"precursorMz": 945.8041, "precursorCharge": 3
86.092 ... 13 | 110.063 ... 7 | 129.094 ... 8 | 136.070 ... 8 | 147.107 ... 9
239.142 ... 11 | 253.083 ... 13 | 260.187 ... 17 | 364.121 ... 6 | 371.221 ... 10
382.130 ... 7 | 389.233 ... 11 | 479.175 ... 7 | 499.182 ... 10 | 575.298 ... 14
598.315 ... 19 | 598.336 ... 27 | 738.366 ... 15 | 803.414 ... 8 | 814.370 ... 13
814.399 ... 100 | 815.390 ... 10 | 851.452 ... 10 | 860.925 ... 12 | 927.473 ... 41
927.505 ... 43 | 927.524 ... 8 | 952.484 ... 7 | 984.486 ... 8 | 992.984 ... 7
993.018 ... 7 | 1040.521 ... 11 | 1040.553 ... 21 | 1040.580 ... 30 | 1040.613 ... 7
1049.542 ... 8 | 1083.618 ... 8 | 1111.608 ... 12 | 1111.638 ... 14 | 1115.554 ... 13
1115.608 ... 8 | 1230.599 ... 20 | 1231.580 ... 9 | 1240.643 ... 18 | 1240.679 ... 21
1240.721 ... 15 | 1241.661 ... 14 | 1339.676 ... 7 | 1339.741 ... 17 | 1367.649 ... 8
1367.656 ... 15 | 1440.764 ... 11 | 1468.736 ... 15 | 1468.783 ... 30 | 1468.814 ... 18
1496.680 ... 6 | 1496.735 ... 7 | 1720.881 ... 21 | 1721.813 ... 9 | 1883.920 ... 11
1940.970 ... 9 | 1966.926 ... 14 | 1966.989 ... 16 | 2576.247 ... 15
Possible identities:
1) (+57.02)-VRLGDTDLIAEVEHDYTIYGEELK (40%)
2) VRLGD(+57.02)TDLIAEVEHDYTIYGEELK (15%)
3) other (45%)
Localization is not certain.
Observed mass: 2834.390 Da
Interpreted peaks for the first candidate: [(389.23, "y3"), (479.18, "internal YGEE"), (575.30, "y5"), (598.34, "b5"), (738.37, "y6"), (803.41, "b14²⁺"), (814.40, "b7"), (851.45, "y7"), (860.93, "b15²⁺"), (927.51, "b8"), (952.48, "y8"), (984.49, "b17-NH3²⁺"), (992.98, "b17²⁺"), (1040.52, "b18-H2O²⁺"), (1040.58, "b9"), (1049.54, "b18²⁺"), (1083.62, "a10"), (1111.61, "b10"), (1115.55, "y9"), (1230.60, "y10"), (1240.64, "b11"), (1339.74, "b12"), (1367.65, "y11"), (1440.76, "a13"), (1468.78, "b13"), (1496.68, "y12"), (1720.88, "b15"), (1883.92, "b16"), (1966.93, "b17-H2O"), (2576.25, "b22")]

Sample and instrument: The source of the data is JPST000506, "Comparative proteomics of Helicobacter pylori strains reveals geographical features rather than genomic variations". For digestion, trypsin was used.